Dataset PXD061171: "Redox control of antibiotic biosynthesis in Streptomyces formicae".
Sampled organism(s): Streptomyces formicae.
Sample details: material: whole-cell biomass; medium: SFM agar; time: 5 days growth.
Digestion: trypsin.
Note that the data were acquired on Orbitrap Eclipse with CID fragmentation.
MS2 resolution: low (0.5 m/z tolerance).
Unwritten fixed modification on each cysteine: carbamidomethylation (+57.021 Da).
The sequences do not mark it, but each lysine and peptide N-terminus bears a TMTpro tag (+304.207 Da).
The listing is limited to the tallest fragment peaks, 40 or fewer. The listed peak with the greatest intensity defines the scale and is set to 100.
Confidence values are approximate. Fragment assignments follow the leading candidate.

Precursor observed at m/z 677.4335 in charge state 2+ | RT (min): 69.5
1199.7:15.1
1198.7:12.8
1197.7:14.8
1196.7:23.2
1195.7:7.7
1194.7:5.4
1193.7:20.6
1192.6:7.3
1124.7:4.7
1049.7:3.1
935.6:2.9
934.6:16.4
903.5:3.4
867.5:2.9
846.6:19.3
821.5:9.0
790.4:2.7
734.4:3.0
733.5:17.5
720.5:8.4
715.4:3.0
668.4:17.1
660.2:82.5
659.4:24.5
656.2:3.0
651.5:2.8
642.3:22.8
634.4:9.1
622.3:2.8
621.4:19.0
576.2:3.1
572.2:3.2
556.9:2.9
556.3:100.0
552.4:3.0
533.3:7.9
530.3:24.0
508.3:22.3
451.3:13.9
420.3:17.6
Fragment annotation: y1 = 451.3, y2 = 508.3, y3 = 621.4, y4 = 720.5, y5 = 821.5, y6 = 934.6, b1 = 420.3, b2 = 533.3, b3 = 634.4, b4 = 733.5, b5 = 846.6, b6 = 903.5, b4-H2O = 715.4, p-H2O++ = 668.4, y3 isotope = 622.3, b4 isotope = 734.4, y6 isotope = 935.6
Likeliest peptide: DLTVIGK [very high, 99%]
Molecular formula: C49[13C]14H110N10[15N]4O17
Calculated mass: 1352.8524 Da
Precursor mass error: +0.0 ppm
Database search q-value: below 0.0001
Protein's organism: Streptomyces formicae
Stretches of unproven order: none